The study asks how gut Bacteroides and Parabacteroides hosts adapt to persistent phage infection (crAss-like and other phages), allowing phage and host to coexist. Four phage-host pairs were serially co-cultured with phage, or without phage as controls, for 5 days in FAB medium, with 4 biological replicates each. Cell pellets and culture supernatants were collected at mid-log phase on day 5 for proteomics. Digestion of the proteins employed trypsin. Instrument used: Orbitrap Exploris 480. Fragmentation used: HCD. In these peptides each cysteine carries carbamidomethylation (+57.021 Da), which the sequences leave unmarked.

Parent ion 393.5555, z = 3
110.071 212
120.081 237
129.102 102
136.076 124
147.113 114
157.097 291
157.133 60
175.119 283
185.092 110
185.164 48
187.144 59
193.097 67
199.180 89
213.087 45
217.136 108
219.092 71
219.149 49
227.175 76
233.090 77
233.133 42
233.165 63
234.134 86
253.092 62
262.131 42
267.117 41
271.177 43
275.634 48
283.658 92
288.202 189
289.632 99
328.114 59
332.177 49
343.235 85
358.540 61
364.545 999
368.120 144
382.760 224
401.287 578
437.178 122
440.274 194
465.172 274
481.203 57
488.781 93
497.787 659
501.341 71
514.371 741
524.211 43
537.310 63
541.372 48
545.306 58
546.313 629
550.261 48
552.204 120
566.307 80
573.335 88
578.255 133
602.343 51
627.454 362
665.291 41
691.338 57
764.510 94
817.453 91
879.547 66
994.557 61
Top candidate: SPDDHLLLLR
Assignment confidence: firm, 99%
Modified residues: none; Molecular formula: C52H87N15O16; Theoretical neutral mass: 1177.6455 Da; Intensity explained: 73%; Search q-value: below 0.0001
What each peak is:
110.071 212 imm(H)
120.081 237 none
129.102 102 none
136.076 124 none
147.113 114 none
157.097 291 a2
157.133 60 none
175.119 283 y1
185.092 110 b2
185.164 48 none
187.144 59 none
193.097 67 none
199.180 89 internal LL-CO
213.087 45 internal PD
217.136 108 none
219.092 71 none
219.149 49 none
227.175 76 internal LL
233.090 77 none
233.133 42 none
233.165 63 none
234.134 86 none
253.092 62 internal DH
262.131 42 none
267.117 41 none
271.177 43 y2-NH3
275.634 48 none
283.658 92 none
288.202 189 y2
289.632 99 none
328.114 59 internal PDD
332.177 49 none
343.235 85 none
358.540 61 none
364.545 999 y9³⁺
368.120 144 internal DDH
382.760 224 y6²⁺
401.287 578 y3
437.178 122 none
440.274 194 y7²⁺
465.172 274 internal PDDH
481.203 57 internal DDHL
488.781 93 y8-H2O²⁺
497.787 659 y8²⁺
501.341 71 none
514.371 741 y4
524.211 43 a5
537.310 63 y9-H2O²⁺
541.372 48 none
545.306 58 none
546.313 629 y9²⁺
550.261 48 none
552.204 120 b5
566.307 80 none
573.335 88 none
578.255 133 internal PDDHL
602.343 51 none
627.454 362 y5
665.291 41 b6
691.338 57 internal PDDHLL
764.510 94 y6
817.453 91 none
879.547 66 y7
994.557 61 none